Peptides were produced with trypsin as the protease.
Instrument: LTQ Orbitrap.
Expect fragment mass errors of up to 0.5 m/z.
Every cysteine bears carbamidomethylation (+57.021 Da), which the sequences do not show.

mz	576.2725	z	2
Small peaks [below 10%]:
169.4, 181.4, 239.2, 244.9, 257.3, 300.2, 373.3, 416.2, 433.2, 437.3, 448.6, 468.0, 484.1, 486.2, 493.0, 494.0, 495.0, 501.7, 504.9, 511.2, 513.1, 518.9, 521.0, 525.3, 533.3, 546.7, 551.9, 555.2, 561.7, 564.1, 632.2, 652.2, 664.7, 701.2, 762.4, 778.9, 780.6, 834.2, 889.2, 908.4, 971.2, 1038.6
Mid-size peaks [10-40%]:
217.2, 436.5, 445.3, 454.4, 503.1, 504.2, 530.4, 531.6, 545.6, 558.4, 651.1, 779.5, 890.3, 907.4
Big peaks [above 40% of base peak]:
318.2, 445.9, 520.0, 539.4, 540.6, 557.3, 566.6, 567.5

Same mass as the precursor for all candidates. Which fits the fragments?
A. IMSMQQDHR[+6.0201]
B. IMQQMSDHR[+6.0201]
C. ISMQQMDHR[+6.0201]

B. Counting the matched b and y ions gives 12 for A, 16 for B and 9 for C.

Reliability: 0.99
Peak labels: 318.2 [y2]; 433.2 [y3]; 651.1 [y5]; 779.5 [y6]; 907.4 [y7]; 454.4 [y7^2+]; 373.3 [b3]; 632.2 [b5]; 834.2 [b7]; 300.2 [y2-H2O]; 416.2 [y3-NH3]; 503.1 [y4-NH3]; 762.4 [y6-NH3]; 890.3 [y7-NH3]; 484.1 [b4-NH3]; 701.2 [b6-H2O]; 217.2 [a2]; 520.0 [y4 or y8^2+]; 567.5 [prec-H2O^2+]; 652.2 [y5 isotope]; 780.6 [y6 isotope]; 908.4 [y7 isotope]